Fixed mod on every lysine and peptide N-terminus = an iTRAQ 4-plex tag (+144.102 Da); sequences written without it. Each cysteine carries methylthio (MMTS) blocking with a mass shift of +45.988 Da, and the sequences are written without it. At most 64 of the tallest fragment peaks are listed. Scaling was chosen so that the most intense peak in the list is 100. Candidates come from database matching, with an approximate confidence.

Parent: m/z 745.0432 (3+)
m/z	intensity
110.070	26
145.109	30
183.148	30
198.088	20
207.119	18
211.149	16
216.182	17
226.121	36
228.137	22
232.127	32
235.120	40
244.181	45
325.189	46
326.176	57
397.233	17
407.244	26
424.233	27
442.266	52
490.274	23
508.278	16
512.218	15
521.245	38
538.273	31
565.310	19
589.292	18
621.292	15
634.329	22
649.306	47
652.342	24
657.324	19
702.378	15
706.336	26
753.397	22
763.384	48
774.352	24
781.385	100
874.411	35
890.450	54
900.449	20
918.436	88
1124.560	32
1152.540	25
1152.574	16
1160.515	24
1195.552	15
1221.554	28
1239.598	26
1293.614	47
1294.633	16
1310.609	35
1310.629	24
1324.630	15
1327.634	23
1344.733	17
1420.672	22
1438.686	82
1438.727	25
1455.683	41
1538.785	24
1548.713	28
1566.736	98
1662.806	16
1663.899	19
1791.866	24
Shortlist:
#1 VYTGSEHPHSAQQPQPLNV (0.99)
Mods: only the fixed ones | Chemical formula: C95[13C]3H149N28[15N]O31 | Monoisotopic mass: 2232.1045 Da | Mass error: +1.5 ppm | Cleavages seen: 13 of 18 | Taxon: Acidithiobacillus ferrooxidans | Observed mass: 2232.108 Da
Peak labels: H immonium (110.070); intact tag (145.109); a1 (216.182); y2 (232.127); internal HP (235.120); b1 (244.181); internal PLN (325.189); b2 (407.244); y4 (442.266); b3-18 (490.274); internal PHSAQ (521.245); b4 (565.310); b5-18 (634.329); internal PHSAQQ (649.306); b5 (652.342); b6-18 (763.384); b6 (781.385); a7 (890.450); b7-18 (900.449); b7 (918.436); a9 (1124.560); b9 (1152.540); b10-18 (1221.554); b10 (1239.598); b11 (1310.629); b12-18 (1420.672); b12 (1438.686); b13-18 (1548.713); b13 (1566.736); b15 (1791.866)

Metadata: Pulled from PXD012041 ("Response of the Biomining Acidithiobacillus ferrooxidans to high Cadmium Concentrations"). Species sampled: Acidithiobacillus ferrooxidans ATCC 53993. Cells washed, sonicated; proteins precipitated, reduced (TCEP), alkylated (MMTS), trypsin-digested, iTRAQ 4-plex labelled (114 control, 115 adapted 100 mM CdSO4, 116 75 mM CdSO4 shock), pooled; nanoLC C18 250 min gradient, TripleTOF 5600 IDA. Conditions of this sample: strain: ATCC 53993; material: cells; itraq mix: control (114), adapted to 100 mM CdSO4 (115), 60 min shock in 75 mM CdSO4 (116). Proteolysis was carried out with trypsin. Instrument: TripleTOF 5600.